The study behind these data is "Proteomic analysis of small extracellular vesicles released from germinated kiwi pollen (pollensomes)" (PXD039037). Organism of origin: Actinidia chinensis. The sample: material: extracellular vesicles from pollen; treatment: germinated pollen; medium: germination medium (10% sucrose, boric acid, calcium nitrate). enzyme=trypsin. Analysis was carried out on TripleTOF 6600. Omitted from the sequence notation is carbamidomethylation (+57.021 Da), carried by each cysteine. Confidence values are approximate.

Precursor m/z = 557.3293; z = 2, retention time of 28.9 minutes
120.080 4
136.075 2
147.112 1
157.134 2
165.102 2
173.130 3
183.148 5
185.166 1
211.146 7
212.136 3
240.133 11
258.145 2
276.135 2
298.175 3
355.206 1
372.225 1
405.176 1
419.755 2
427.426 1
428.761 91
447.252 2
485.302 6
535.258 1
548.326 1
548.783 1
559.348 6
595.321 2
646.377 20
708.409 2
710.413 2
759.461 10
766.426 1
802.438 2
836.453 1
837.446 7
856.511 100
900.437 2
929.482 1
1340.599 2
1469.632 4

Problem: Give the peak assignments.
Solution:
147.112  y1 +K
559.348  y5
646.377  y6 +S
759.461  y7 +L
856.511  y8 +P
428.761  y8^2+
485.302  y9^2+ +L
258.145  b3 +GSL
419.755  y8-H2O^2+
240.133  b3-H2O
836.453  b9-H2O
548.326  parent-H2O^2+
183.148  internal LP-CO
211.146  internal LP
298.175  internal SLP

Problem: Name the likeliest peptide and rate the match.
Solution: GSLPLSPTTIK
Probability correct: 0.99

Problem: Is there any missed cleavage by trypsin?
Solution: Missed sites: 0.

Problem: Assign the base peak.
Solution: The signal at m/z 856.511 is annotated y8: the last 8 residues (PLSPTTIK), charge 1+.

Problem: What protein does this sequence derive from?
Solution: Alpha-L-arabinofuranosidase (CEY00_Acc07516, A0A2R6RCB0), residues 418 to 428.